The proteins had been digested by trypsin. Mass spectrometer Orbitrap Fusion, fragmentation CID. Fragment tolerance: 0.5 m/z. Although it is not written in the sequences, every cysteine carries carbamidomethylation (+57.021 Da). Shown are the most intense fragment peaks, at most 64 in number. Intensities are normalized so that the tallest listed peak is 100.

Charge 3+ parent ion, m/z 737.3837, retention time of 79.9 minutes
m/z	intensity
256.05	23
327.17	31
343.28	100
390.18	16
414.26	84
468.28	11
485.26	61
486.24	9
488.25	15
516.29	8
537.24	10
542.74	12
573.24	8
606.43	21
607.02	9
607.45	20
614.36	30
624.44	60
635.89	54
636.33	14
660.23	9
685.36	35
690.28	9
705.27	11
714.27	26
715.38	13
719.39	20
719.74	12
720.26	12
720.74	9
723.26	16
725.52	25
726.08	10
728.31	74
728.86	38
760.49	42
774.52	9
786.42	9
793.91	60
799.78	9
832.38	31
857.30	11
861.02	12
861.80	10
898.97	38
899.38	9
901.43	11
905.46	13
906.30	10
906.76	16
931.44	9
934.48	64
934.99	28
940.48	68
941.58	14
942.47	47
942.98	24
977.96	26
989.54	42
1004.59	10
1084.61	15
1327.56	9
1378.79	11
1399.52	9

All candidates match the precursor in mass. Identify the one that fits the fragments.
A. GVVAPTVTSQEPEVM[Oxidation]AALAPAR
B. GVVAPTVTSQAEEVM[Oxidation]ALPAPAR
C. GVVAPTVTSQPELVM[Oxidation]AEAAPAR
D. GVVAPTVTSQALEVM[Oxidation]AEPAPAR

Answer: C

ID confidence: high, 99%
Assignments:
mz,ion
343.28,y3 +PAR
414.26,y4 +A
485.26,y5 +A
614.36,y6 +E
685.36,y7 +A
832.38,y8 +M[Oxidation]
931.44,y9 +V
635.89,y12^2+ +PEL
793.91,y15^2+ +TSQ
942.47,y18^2+ +PTV
977.96,y19^2+ +A
256.05,b3 +GVV
327.17,b4 +A
624.44,b7 +PTV
725.52,b8 +T
940.48,b10 +SQ
1378.79,b14
898.97,b18^2+
934.48,b19^2+ +A
468.28,y5-NH3
606.43,b7-H2O
486.24,y5 isotope
941.58,b10 isotope